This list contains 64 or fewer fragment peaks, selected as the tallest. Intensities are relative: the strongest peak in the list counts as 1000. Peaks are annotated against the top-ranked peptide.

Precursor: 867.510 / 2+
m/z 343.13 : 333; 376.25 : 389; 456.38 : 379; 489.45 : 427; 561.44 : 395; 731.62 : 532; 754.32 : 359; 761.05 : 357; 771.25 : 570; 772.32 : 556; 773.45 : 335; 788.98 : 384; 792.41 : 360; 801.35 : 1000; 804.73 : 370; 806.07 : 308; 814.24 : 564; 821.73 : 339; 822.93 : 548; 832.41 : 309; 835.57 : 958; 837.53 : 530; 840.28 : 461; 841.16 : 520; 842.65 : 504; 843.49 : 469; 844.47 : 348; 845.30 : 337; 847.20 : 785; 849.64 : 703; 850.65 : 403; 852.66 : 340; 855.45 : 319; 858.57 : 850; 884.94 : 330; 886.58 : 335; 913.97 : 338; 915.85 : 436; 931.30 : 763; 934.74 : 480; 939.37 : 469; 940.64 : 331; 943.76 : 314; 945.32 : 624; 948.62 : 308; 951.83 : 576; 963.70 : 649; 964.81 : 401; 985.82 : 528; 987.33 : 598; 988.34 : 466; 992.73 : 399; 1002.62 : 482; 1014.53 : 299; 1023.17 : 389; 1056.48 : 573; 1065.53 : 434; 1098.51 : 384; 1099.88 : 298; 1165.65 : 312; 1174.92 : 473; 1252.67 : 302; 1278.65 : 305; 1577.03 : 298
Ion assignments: 376.25: y1, 456.38: b2, 858.57: precursor-H2O^2, 886.58: b6, 963.70: y6, 964.81: y6 iso1, 985.82: b7, 1165.65: y8, 1278.65: y9
Best hit: [TMT6plex]-LILSDDVLMEK[TMT6plex]
How sure: 0.99
Mods: a TMT 6/10/11-plex tag on the N-terminus and a TMT 6/10/11-plex tag on K11 | Chemical formula: C72[13C]8H138N14[15N]2O23S | Calculated mass: 1733.0051 Da | Explained intensity: 14% | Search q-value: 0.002 | Species: Homo sapiens | Measured neutral mass: 1733.005 Da | Residues the ladder does not order: L1-I2, S4-D5, L8-E10

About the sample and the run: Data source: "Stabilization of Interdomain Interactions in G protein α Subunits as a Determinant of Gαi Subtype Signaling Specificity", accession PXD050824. Source species: Homo sapiens. The proteins had been digested by trypsin. MS/MS on Orbitrap Fusion, fragmentation by CID. Fragment m/z values are accurate only to about 0.5.